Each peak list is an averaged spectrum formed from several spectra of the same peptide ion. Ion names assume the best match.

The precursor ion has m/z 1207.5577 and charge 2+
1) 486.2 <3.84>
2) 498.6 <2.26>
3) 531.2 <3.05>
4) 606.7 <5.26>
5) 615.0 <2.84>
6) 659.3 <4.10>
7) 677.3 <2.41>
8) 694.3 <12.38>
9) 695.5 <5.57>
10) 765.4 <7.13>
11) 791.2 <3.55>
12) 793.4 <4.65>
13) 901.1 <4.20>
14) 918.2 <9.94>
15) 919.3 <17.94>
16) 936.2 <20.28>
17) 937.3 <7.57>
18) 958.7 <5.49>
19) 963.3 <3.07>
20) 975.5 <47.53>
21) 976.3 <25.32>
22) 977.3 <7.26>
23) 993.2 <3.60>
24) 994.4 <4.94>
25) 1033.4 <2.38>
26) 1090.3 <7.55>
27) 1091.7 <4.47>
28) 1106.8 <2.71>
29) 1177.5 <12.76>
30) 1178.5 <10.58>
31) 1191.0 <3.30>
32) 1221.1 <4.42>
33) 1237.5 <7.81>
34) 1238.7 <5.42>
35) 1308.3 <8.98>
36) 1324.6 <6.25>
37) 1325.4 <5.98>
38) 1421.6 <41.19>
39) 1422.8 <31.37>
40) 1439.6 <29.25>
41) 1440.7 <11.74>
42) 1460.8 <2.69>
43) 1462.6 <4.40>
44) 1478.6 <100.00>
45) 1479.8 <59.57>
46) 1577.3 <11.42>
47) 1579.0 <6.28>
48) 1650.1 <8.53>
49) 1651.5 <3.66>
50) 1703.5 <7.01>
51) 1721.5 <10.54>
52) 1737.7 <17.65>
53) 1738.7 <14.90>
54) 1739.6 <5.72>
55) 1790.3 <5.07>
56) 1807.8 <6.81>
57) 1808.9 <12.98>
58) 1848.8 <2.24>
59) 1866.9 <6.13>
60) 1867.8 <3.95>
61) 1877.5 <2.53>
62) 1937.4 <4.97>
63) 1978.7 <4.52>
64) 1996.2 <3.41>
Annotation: y6 (694.3), y7 +A (765.4), y9 +PL (975.5), y11 +SD (1177.5), y13 +PF (1421.6), y14 +G (1478.6), y16 +C[Carbamidomethyl]V (1737.7), y17 +E (1866.9), y19^2 +QA (1033.4), b8 (936.2), b9 +G (993.2), b11 +PF (1237.5), b13 +SD (1439.6), b17 (1807.8), y14-H2O (1460.8), y17-H2O (1848.8), b5-NH3 (531.2), b6-H2O (659.3), b8-H2O (918.2), b8-NH3 (919.3), b16-NH3 (1703.5), b19-NH3 (1978.7), b8 M+1 (937.3), y11 M+1 (1178.5), b11 M+1 (1238.7), b13 M+1 (1440.7), y16 M+1 (1738.7), y17 M+1 (1867.8)
Peptide: NSFQAEC[Carbamidomethyl]VGPFSDPLASSTFPR [99%]
Elemental formula: C106H156N28O35S | Cleavages seen: 10 of 21 | From protein: Disks large-associated protein 1 (Dlgap1, P97836) | Location: 51-72 | Species: Rattus norvegicus | Stretches of unproven order: N1-F3, Q4-A5, C7-V8, P10-F11, S12-D13, P14-L15, S18-R22

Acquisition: Species: Rattus norvegicus. How were the ions fragmented? By CID. MS2 resolution: low (0.5 m/z tolerance).